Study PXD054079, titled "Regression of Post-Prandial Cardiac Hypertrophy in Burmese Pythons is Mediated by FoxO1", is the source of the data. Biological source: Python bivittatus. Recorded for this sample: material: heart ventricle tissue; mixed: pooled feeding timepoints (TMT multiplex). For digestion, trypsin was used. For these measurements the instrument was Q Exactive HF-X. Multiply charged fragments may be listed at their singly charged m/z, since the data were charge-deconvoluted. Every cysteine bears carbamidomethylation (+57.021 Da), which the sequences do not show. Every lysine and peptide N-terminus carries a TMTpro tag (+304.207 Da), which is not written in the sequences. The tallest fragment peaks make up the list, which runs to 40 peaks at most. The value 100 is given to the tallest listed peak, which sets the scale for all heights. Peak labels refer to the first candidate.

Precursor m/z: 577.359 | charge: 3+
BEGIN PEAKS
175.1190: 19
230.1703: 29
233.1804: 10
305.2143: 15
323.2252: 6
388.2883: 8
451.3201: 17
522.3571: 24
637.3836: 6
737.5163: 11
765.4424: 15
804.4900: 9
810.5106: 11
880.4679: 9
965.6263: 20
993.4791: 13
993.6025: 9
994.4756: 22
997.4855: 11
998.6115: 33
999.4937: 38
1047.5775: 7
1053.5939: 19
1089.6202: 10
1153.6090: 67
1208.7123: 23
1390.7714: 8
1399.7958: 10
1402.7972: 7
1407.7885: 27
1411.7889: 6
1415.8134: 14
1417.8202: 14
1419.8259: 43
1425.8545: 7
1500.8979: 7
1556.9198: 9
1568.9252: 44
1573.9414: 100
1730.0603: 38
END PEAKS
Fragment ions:
y1: 451.3201
y2: 522.3571
y3: 637.3836
y4: 765.4424
y5: 880.4679
b1: 737.5163
b3: 965.6263
b5: 1208.7123
precursor: 1730.0603
intact tag: 305.2143
Candidate: KIDQDAK
Confidence in the match: 0.99
Next best: none found
PTMs: only the fixed ones | Chemical formula: C58[13C]21H135N13[15N]6O22 | Calculated mass: 1729.0556 Da | Matched intensity: 22% | Bonds covered: 6 of 6 | From protein: Complex I assembly factor ACAD9, mitochondrial (ACAD9, A0A9F2R193) | Protein's organism: Python bivittatus | Residues the ladder does not order: none